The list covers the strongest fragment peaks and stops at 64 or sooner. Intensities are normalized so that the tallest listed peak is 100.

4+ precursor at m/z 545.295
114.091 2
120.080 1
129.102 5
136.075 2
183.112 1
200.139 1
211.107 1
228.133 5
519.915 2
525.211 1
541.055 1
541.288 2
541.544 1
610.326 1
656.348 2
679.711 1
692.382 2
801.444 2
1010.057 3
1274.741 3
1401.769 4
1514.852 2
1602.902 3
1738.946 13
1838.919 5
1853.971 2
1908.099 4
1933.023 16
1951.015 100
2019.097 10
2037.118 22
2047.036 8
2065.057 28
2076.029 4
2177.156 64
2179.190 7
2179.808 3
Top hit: INPDHSIIETLRQKAEADK 90%
Formula: C93H156N28O32
Theoretical neutral mass: 2177.1440 Da
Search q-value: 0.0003
Protein match: Heat shock protein HSP 90-alpha (HSP90AA1, Q76LV2)
Protein positions: 637-655
Species: Bos taurus
Observed mass: 2177.151 Da
Residues whose order the peaks leave open: I8-K19
Marked peaks:
129.102  y1-H2O
200.139  a2
211.107  b2-NH3
228.133  b2
692.382  y12-H2O++
801.444  y14++
1401.769  y12
1514.852  y13
1738.946  y15
1853.971  y16
1933.023  y17-H2O
1951.015  y17
2047.036  y18-H2O
2065.057  y18

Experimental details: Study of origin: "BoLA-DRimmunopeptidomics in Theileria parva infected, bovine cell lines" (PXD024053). Source organism: Bos taurus. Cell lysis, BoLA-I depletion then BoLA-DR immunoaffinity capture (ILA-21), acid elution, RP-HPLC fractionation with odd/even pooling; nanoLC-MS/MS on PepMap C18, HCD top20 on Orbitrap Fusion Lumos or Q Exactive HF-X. Digestion protocol: none (no protease).